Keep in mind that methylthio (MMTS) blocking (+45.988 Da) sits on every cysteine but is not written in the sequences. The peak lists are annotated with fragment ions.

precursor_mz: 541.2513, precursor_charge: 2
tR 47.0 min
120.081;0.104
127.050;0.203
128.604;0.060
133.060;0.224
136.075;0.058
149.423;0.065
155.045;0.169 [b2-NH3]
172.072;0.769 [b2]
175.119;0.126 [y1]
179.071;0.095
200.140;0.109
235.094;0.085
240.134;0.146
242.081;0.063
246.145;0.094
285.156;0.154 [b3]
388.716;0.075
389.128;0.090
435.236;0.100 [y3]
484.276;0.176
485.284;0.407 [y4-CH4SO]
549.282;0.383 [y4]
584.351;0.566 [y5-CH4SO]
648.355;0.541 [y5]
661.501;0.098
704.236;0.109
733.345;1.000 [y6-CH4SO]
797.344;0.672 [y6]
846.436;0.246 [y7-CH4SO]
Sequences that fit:
#1 GNLCVNLM(+15.99)R: 0.99
Modified residues: oxidation on M8
Chemical formula: C42H76N14O13S3
Theoretical neutral mass: 1080.4878 Da
Precursor error: +0.2 ppm
Share of listed intensity explained: 73%
Backbone bonds with an ion: 6 of 8
From protein: Complement C1q subcomponent subunit B (C1QB, P02746)
Organism: Homo sapiens
Residues the ladder does not order: G1-N2, L7-M8

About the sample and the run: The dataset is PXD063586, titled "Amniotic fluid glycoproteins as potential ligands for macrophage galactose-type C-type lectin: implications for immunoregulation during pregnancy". The sample under study is from Homo sapiens. Lectin (MGL, WFL, VVL) pull-down from amniotic fluid; TCEP reduction, MMTS alkylation, trypsin digestion; Evosep One with PepSep C18 column (44 or 88 min gradient); Orbitrap Exploris 480, positive mode, DDA top 40, HCD. Recorded for this sample: material: amniotic fluid. Protease: trypsin. Spectra were acquired on Orbitrap Exploris 480.